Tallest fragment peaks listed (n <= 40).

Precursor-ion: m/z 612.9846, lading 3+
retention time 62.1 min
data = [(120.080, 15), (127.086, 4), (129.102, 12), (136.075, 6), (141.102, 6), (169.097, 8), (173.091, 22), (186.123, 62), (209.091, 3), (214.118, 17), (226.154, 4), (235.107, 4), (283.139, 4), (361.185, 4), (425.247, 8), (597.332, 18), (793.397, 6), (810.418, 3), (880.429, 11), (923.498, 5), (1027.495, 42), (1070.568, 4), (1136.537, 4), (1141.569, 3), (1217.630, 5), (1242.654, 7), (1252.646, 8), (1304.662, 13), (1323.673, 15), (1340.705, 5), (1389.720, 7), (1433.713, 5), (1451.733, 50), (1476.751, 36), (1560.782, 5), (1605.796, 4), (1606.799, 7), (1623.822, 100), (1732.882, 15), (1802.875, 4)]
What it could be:
#1 NVFSFFLNRDPKAQPG, 90%
Chemical formula: C85H125N23O23
Precursor error: +0.1 ppm
Cleavages seen: 6 of 15
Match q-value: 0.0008
Measured neutral mass: 1835.932 Da
Order not shown by the fragments: N1-V2, F6-D10, P11-Q14, P15-G16
Peak identities: y14+ at 1623.822, a2+ at 186.123, y13+ at 1476.751, y2+ at 173.091, y6+ at 597.332, b2+ at 214.118, imm F at 120.080, PKAQ internal at 425.247, y12+ at 1389.720, y11+ at 1242.654, y14-NH3+ at 1606.799, y3-H2O+ at 283.139, b3+ at 361.185, FS internal at 235.107, PK internal at 226.154

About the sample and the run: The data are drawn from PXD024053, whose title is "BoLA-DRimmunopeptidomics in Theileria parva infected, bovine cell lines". The sample under study is from Bos taurus. Digestion: none; peptides measured without protease treatment.